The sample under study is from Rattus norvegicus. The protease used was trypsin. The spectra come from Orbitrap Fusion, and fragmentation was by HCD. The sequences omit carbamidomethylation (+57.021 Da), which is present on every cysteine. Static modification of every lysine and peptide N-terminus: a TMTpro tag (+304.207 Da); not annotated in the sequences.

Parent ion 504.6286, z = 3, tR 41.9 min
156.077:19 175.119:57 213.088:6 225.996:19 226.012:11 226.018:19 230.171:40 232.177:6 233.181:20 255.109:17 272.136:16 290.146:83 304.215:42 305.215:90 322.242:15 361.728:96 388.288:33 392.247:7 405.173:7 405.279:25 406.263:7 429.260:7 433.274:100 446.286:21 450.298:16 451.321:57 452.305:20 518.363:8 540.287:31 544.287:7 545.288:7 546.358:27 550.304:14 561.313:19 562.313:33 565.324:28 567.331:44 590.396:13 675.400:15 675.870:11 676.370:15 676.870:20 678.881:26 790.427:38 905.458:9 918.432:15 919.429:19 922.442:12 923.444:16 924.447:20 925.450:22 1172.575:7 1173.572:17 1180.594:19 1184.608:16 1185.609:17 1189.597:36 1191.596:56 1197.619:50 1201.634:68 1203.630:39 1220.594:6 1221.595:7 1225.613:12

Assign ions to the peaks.
304.215 (y2^2); 305.215 (cleaved tag); 361.728 (y3^2); 405.279 (a1); 433.274 (b1); 451.321 (y1); 518.363 (a2); 546.358 (b2); 590.396 (y2-17); 675.400 (b3); 790.427 (b4); 905.458 (b5)

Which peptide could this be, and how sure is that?
QIEDDRK - 0.98

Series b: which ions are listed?
b1, b2, b3, b4 and b5.

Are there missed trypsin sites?
Total missed: 1 (after R6).

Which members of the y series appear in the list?
y1, y2 and y3.

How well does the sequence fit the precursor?
Expected m/z 504.6273; deviation +2.6 ppm.